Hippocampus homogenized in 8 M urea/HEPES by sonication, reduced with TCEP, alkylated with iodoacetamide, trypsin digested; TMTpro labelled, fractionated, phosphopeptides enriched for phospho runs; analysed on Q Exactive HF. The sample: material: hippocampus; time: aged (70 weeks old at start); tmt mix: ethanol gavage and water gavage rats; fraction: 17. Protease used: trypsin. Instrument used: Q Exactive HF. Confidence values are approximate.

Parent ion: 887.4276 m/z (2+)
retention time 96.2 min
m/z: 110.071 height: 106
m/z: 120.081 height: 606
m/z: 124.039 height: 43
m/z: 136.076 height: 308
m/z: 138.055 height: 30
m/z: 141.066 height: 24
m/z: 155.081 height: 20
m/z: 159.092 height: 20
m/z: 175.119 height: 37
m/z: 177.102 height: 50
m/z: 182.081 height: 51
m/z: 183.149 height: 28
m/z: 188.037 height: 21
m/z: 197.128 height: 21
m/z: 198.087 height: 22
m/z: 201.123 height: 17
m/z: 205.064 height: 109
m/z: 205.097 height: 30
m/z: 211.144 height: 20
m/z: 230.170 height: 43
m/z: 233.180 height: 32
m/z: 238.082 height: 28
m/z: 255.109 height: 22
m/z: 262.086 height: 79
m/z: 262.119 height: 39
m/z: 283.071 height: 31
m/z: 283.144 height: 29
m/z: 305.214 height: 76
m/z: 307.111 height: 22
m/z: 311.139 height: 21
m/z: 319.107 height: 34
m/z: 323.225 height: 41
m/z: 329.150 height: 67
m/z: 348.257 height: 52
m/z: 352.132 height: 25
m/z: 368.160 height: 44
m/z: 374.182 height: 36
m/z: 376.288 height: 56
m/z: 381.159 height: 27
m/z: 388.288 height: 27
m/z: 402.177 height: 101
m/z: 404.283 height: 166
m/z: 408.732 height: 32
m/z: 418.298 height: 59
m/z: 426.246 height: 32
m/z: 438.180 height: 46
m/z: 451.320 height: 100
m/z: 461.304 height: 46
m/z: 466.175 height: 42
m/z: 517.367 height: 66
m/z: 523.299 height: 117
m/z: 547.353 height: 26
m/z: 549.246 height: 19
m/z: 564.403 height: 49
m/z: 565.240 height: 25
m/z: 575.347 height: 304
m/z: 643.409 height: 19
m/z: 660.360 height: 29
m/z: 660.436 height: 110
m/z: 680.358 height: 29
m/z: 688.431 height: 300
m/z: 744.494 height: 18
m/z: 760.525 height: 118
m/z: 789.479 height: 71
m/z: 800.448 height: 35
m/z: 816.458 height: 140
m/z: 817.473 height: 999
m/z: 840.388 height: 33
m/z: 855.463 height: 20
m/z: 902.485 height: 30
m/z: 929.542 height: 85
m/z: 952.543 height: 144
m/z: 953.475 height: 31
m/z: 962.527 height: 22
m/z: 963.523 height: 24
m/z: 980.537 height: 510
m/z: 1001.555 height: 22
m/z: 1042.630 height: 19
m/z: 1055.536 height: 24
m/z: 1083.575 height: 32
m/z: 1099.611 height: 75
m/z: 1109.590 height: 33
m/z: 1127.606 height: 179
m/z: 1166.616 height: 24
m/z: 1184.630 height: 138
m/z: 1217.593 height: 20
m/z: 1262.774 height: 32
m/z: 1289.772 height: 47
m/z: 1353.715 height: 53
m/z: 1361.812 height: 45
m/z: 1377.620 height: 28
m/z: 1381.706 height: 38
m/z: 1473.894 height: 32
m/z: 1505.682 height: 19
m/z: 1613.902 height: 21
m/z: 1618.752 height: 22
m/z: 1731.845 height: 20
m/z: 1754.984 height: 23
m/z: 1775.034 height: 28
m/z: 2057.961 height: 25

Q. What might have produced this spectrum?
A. [TMTpro]-VGNIEYFGM[Oxidation]GGFY
Confidence: secure

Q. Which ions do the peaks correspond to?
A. b5 817.473, F immonium 120.081, b6 980.537, Y immonium 136.076, b3 575.347, b4 688.431, b7 1127.606, b1 404.283, a6 952.543, b8 1184.630, a4 660.436, int. GM[Oxidation] 205.064, int. GM[Oxidation]G 262.086, tag ion 305.214, a7 1099.611, a5 789.479, y2 329.150, a1 376.288, y1 182.081, int. FG-CO 177.102, b2 461.304, y3-H2O 368.160, int. GGF 262.119, b11-CH4SO 1381.706, b5-NH3 800.448, int. GM[Oxidation]GG 319.107, b7-H2O 1109.590, int. FG 205.097, a3 547.353, int. FGM[Oxidation] 352.132, b8-H2O 1166.616, b6-H2O isotope 963.523, b6-H2O 962.527, y2-H2O 311.139

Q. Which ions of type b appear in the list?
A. b1, b2, b3, b4, b5, b6, b7 and b8.

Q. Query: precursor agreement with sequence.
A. From the calculated m/z, 887.4275, an error of +0.1 ppm follows.

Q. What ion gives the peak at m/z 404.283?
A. The ion b1 accounts for m/z 404.283: the first residue (V), charge 1+.

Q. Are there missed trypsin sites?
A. No site was missed.